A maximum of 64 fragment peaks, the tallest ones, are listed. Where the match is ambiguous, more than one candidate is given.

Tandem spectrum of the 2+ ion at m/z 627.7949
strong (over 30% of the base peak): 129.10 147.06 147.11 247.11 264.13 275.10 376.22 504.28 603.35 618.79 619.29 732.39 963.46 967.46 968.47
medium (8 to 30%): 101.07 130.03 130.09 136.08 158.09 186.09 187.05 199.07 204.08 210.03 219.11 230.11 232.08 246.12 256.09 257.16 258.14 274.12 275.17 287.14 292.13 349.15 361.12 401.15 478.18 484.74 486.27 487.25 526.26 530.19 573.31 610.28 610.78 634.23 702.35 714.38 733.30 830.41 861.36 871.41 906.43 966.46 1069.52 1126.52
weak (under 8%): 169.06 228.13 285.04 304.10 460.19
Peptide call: QYGC[Propionamide]EVQTQK (prob. 90%)
Molecular formula: C52H83N15O19S
Calculated monoisotopic mass: 1253.5710 Da
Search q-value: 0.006
Measured neutral mass: 1253.575 Da
Order not fixed by the main ion series: none
Assignments:
147.11 → y1
275.17 → y2
376.22 → y3
504.28 → y4
603.35 → y5
732.39 → y6
906.43 → y7
963.46 → y8
1126.52 → y9
292.13 → b2
349.15 → b3
129.10 → y1-H2O
130.09 → y1-NH3
257.16 → y2-H2O
258.14 → y2-NH3
486.27 → y4-H2O
487.25 → y4-NH3
714.38 → y6-H2O
274.12 → b2-H2O
275.10 → b2-NH3
634.23 → b5-H2O
733.30 → b6-H2O
861.36 → b7-H2O
101.07 → a1
264.13 → a2
618.79 → p-H2O++
204.08 → internal GC[Propionamide]-CO
228.13 → internal VQ
230.11 → internal QT
232.08 → internal GC[Propionamide]
304.10 → internal C[Propionamide]E
361.12 → internal GC[Propionamide]E
136.08 → imm(Y)
619.29 → p-H2O++ isotope

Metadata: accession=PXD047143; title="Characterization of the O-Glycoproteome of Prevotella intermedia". Taxon: Prevotella intermedia ATCC 25611 = DSM 20706. Conditions of this sample: strain: ATCC 25611. Protein cleavage by trypsin. Instrument | Orbitrap Fusion Lumos.